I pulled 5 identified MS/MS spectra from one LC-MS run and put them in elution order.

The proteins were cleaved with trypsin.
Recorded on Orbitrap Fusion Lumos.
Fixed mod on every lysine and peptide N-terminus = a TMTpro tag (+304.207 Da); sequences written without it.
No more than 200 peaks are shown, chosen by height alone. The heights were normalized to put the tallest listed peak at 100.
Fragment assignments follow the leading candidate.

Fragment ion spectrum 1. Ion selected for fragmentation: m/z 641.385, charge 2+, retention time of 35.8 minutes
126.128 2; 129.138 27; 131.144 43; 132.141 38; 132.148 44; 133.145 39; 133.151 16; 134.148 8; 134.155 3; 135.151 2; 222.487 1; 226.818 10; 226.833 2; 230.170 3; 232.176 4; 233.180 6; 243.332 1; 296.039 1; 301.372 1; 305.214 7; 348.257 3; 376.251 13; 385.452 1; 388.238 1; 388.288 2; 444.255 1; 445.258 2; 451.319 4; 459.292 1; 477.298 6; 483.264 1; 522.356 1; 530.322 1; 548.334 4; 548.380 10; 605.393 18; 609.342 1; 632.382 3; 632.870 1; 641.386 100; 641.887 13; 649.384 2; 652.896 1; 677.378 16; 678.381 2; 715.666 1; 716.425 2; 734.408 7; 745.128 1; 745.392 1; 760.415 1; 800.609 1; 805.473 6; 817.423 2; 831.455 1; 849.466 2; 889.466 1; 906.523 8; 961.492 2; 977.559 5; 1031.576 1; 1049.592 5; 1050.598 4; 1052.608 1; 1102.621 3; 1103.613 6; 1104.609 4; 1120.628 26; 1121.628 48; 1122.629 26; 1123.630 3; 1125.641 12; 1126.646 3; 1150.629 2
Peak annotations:
126.128 → reporter
129.138 → reporter
131.144 → reporter
132.141 → reporter
132.148 → reporter
133.145 → reporter
133.151 → reporter
134.148 → reporter
134.155 → reporter
135.151 → reporter
305.214 → intact tag
348.257 → a1
376.251 → b1
451.319 → y1
459.292 → b2-H2O
477.298 → b2
530.322 → b3-H2O
548.334 → b3
605.393 → y3
632.382 → parent-H2O 2+
632.870 → parent-NH3 2+
641.386 → parent 2+
641.887 → parent 2+ isotope
649.384 → a4
677.378 → b4
678.381 → b4 isotope
716.425 → y4-H2O
805.473 → y5
831.455 → b6
906.523 → y6
Candidate: ATAEGPK (very high, 99%)

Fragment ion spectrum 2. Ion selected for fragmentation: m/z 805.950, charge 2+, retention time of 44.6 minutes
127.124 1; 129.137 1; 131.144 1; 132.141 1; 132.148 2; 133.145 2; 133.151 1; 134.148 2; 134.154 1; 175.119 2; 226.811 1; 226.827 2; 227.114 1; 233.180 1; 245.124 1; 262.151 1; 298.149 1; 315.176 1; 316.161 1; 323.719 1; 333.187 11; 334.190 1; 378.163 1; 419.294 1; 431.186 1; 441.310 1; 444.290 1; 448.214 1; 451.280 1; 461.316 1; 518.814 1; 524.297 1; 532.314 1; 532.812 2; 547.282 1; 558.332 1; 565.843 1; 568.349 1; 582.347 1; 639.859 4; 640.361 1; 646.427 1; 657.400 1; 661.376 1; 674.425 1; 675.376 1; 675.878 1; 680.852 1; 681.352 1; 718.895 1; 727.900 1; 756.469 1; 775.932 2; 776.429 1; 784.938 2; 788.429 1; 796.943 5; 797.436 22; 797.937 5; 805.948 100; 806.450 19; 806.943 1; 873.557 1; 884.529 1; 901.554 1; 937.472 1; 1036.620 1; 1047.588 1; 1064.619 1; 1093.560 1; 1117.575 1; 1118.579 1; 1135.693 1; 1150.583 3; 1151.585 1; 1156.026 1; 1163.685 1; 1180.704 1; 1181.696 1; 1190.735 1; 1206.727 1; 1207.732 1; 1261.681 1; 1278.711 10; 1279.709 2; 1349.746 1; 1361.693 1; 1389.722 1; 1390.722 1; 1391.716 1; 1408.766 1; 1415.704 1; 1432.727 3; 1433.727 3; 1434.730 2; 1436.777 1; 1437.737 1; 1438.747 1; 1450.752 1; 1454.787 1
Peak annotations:
127.124 → reporter
129.137 → reporter
131.144 → reporter
132.141 → reporter
132.148 → reporter
133.145 → reporter
133.151 → reporter
134.148 → reporter
134.154 → reporter
175.119 → y1
245.124 → y2-NH3
262.151 → y2
315.176 → y3-H2O
316.161 → y3-NH3
333.187 → y3
334.190 → y3 isotope
378.163 → internal YVD
431.186 → y4-NH3
448.214 → y4
451.280 → b6 2+
461.316 → b1
524.297 → b7-NH3 2+
532.812 → b7 2+
547.282 → y5
558.332 → b3-NH3
582.347 → b8 2+
639.859 → b9 2+
640.361 → b9 2+ isotope
646.427 → a4
657.400 → b4-NH3
674.425 → b4
675.376 → b10 2+
675.878 → b10 2+ isotope
718.895 → b11 2+
756.469 → b5-NH3
796.943 → parent-H2O 2+
797.436 → parent-NH3 2+
797.937 → parent-NH3 2+ isotope
805.948 → parent 2+
806.450 → parent 2+ isotope
873.557 → a6
884.529 → b6-NH3
901.554 → b6
937.472 → y8
1036.620 → a7
1047.588 → b7-NH3
1064.619 → b7
1093.560 → y10
1135.693 → a8
1150.583 → y11
1151.585 → y11 isotope
1163.685 → b8
1261.681 → b9-NH3
1278.711 → b9
1279.709 → b9 isotope
1349.746 → b10
1436.777 → b11
Candidate: RGGVVQYVDASR (very high, 99%)

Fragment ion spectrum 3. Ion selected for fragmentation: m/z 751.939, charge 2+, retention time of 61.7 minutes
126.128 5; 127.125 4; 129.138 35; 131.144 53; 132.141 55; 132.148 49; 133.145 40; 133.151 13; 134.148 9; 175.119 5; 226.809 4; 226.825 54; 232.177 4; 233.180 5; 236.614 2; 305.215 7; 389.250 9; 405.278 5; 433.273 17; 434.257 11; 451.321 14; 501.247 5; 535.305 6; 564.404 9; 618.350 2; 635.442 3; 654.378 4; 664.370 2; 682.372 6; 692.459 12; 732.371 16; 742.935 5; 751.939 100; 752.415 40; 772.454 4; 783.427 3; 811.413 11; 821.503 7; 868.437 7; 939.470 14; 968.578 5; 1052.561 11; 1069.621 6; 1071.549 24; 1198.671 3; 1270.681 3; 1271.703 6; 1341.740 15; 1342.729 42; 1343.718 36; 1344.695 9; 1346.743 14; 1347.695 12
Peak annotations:
126.128 → reporter
127.125 → reporter
129.138 → reporter
131.144 → reporter
132.141 → reporter
132.148 → reporter
133.145 → reporter
133.151 → reporter
134.148 → reporter
305.215 → intact tag
434.257 → b1
451.321 → y1
535.305 → b2
564.404 → y2
635.442 → y3
654.378 → a3
664.370 → b3-H2O
682.372 → b3
692.459 → y4
742.935 → parent-H2O 2+
751.939 → parent 2+
811.413 → b4
821.503 → y5
868.437 → b5
939.470 → b6
968.578 → y6
1052.561 → b7
1069.621 → y7
Candidate: ETFEGALK (very high, 99%)
Further peaks fit a co-eluting peptide: QPLEPMDITR, 2+, precursor 752.41. Ions: y1 175.119, y3 389.250, y6 732.371, b4 772.454, y9 1071.549

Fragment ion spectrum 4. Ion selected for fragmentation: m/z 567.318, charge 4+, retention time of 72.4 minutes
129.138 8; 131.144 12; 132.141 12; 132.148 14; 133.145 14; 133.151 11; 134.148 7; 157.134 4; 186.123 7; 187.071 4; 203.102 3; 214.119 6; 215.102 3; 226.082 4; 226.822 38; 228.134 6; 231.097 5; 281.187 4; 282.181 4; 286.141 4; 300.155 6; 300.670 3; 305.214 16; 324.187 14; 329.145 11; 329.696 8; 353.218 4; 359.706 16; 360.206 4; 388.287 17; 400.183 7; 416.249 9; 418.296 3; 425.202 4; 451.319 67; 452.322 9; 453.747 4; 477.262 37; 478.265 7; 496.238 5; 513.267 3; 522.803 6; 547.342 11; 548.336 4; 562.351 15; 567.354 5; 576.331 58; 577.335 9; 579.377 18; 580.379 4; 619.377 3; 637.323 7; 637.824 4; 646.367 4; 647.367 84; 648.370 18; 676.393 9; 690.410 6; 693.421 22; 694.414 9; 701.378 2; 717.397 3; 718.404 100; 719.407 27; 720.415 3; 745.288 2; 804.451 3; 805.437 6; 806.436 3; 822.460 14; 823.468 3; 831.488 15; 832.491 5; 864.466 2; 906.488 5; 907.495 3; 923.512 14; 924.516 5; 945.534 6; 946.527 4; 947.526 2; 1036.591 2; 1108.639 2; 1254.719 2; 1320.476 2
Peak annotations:
129.138 → reporter
131.144 → reporter
132.141 → reporter
132.148 → reporter
133.145 → reporter
133.151 → reporter
134.148 → reporter
186.123 → internal NV-CO
187.071 → internal DA
203.102 → internal TE-CO
214.119 → internal NV
215.102 → internal DV
228.134 → internal LN
231.097 → internal TE
286.141 → internal DVA
300.155 → internal DAL
305.214 → intact tag
329.145 → internal NVD
400.183 → internal NVDA
451.319 → y1
452.322 → y1 isotope
453.747 → y5-NH3 2+
477.262 → b2
478.265 → b2 isotope
548.336 → a3
562.351 → y2-NH3
576.331 → b3
577.335 → b3 isotope
579.377 → y2
580.379 → y2 isotope
619.377 → a4
647.367 → b4
648.370 → b4 isotope
676.393 → y3-NH3
690.410 → a5
693.421 → y3
718.404 → b5
719.407 → b5 isotope
720.415 → b5 2nd isotope
804.451 → y4-H2O
805.437 → y4-NH3
806.436 → y4-NH3 isotope
822.460 → y4
823.468 → y4 isotope
831.488 → b6
832.491 → b6 isotope
906.488 → y5-NH3
907.495 → y5-NH3 isotope
923.512 → y5
924.516 → y5 isotope
945.534 → b7
1036.591 → y6
Candidate: GDVAALNVDALTENQK (very high, 99%)

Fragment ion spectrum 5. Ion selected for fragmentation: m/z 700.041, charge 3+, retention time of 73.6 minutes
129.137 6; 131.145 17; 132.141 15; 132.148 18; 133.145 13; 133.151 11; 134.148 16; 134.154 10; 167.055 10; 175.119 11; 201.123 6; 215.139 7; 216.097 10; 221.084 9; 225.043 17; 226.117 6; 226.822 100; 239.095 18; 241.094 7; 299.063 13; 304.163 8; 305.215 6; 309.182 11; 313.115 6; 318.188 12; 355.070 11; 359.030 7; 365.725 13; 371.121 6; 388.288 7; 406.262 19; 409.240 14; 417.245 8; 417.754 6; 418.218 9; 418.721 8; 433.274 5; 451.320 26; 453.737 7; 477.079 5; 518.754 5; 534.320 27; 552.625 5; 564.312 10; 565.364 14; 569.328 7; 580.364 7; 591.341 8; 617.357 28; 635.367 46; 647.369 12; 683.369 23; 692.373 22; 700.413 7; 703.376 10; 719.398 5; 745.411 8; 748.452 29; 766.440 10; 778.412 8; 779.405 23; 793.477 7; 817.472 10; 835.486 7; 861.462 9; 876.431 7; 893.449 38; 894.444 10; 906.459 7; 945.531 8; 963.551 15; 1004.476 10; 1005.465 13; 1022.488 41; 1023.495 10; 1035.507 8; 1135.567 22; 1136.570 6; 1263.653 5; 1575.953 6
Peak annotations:
129.137 → reporter
131.145 → reporter
132.141 → reporter
132.148 → reporter
133.145 → reporter
133.151 → reporter
134.148 → reporter
134.154 → reporter
175.119 → y1
201.123 → internal LS
215.139 → internal TL
216.097 → internal SQ
304.163 → y2
305.215 → intact tag
406.262 → b1
417.245 → y3
534.320 → b2
564.312 → y4
617.357 → b3-H2O
635.367 → b3
692.373 → y6
748.452 → b4
779.405 → y7
817.472 → b5-H2O
835.486 → b5
876.431 → y8-NH3
893.449 → y8
894.444 → y8 isotope
945.531 → b6-H2O
963.551 → b6
1004.476 → y9-H2O
1005.465 → y9-NH3
1022.488 → y9
1023.495 → y9 isotope
1135.567 → y10
1136.570 → y10 isotope
Candidate: TQTLSQLENSGAFIER (very high, 99%)